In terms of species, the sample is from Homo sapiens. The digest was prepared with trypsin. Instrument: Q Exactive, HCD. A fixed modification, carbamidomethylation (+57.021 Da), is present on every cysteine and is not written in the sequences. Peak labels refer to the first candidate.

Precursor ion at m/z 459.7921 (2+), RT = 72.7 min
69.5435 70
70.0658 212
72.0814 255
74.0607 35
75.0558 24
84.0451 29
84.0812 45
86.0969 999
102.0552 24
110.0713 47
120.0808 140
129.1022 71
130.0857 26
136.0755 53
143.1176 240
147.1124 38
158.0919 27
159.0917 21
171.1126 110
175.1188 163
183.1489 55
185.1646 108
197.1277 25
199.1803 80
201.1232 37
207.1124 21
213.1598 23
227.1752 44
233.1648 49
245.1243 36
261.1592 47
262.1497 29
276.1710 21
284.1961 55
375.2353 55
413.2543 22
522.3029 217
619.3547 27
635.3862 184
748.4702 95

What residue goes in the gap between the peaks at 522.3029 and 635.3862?
Difference 113.0833, in line with leucine or isoleucine (L/I) (residue mass 113.0841).

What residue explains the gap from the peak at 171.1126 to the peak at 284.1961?
Subtraction gives 113.0835, which matches the residue mass of leucine or isoleucine (L/I) (113.0841).

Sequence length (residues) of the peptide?
Residue count: 8.

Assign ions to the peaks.
175.1188 y1 +R; 262.1497 y2 +S; 375.2353 y3 +I; 522.3029 y4 +F; 635.3862 y5 +L; 748.4702 y6 +I; 171.1126 b2 +GI; 284.1961 b3 +I; 158.0919 y1-NH3; 245.1243 y2-NH3; 143.1176 a2; 199.1803 internal-II-CO; 201.1232 internal-IS; 227.1752 internal-II; 233.1648 internal-LF-CO; 261.1592 internal-LF; 86.0969 immonium L/I; 120.0808 immonium F

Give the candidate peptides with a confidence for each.
1) GIILFISR (firm, 99%)

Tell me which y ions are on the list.
y1, y2, y3, y4, y5 and y6.

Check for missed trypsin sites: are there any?
The peptide contains none.

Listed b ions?
b2 and b3.